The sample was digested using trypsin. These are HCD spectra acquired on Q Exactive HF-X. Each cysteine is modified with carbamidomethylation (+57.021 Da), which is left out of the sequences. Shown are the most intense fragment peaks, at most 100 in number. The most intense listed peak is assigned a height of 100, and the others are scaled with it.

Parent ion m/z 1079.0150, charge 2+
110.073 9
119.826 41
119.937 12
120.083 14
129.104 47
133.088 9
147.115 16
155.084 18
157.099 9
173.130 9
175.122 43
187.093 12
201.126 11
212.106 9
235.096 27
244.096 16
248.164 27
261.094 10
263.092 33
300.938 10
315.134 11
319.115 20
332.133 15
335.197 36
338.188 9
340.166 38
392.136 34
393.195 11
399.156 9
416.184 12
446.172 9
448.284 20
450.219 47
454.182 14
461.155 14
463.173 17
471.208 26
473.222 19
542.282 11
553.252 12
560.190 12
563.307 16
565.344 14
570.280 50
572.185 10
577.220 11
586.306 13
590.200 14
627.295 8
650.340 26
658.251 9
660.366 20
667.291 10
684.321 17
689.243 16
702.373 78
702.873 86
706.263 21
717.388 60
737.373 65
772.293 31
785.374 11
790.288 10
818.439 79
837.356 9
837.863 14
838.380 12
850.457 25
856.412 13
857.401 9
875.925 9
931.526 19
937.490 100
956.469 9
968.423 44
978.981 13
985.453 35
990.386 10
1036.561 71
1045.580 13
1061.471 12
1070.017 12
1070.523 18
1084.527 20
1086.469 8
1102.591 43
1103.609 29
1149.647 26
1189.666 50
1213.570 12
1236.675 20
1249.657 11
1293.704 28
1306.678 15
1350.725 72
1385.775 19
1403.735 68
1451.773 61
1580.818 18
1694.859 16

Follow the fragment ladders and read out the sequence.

The neutral mass calculated from the precursor m/z 1079.0150 and charge 2+ is 2156.015 Da.

Starting from water plus a proton (19.018), the y series reads from the C-terminus:
y1 175.122: +156.104 = R
y3 393.195: +218.073 = a gap, perhaps A + M(+15.99), or M + S
y4 450.219: +57.024 = G
y5 563.307: +113.088 = L/I
y6 650.340: +87.033 = S
y7 737.373: +87.033 = S
y8 850.457: +113.084 = L/I
y9 937.490: +87.033 = S
y10 1036.561: +99.071 = V
y11 1149.647: +113.086 = L/I
y12 1236.675: +87.028 = S
y13 1293.704: +57.029 = G
y14 1350.725: +57.021 = G
y15 1451.773: +101.048 = T
y16 1580.818: +129.045 = E
y17 1694.859: +114.041 = N
Mass difference, last y ion to MH+: 462.16 = an unresolved gap

Series: b; read from: N-terminus; start: a proton (1.007):
b2 263.092: +262.085 = a gap, perhaps D + F, or M + M
b3 392.136: +129.044 = E
b4 463.173: +71.037 = A
b5 577.220: +114.047 = N
b6 706.263: +129.043 = E

Result: [262.085 Da]EANETGGSLVSLSSLG[218.073 Da]R, incomplete where a mass is shown. I and L are not distinguished.

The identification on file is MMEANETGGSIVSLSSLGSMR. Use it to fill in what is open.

262.085 Da is MM, whose residues add up to 262.081.
218.073 Da is SM, whose residues add up to 218.073.
The whole peptide comes to 2155.991 Da, against 2156.015 measured.

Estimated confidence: firm, 99%
Fragment annotation: 175.12 (y1+ +R) | 393.20 (y3+ +SM) | 450.22 (y4+ +G) | 563.31 (y5+ +L) | 650.34 (y6+ +S) | 737.37 (y7+ +S) | 850.46 (y8+ +L) | 937.49 (y9+ +S) | 1036.56 (y10+ +V) | 1149.65 (y11+ +I) | 1236.68 (y12+ +S) | 1293.70 (y13+ +G) | 1350.73 (y14+ +G) | 1451.77 (y15+ +T) | 1580.82 (y16+ +E) | 1694.86 (y17+ +N) | 263.09 (b2+ +MM) | 392.14 (b3+ +E) | 463.17 (b4+ +A) | 577.22 (b5+ +N) | 706.26 (b6+ +E) | 717.39 (y15-H2O++) | 560.19 (b5-NH3+) | 689.24 (b6-NH3+) | 790.29 (b7-NH3+) | 990.39 (b10-H2O+) | 235.10 (a2+) | 1070.02 (prec-H2O++) | 315.13 (int(EAN)) | 332.13 (int(MEA)) | 416.18 (int(ANET)) | 1070.52 (prec-H2O++ isotope)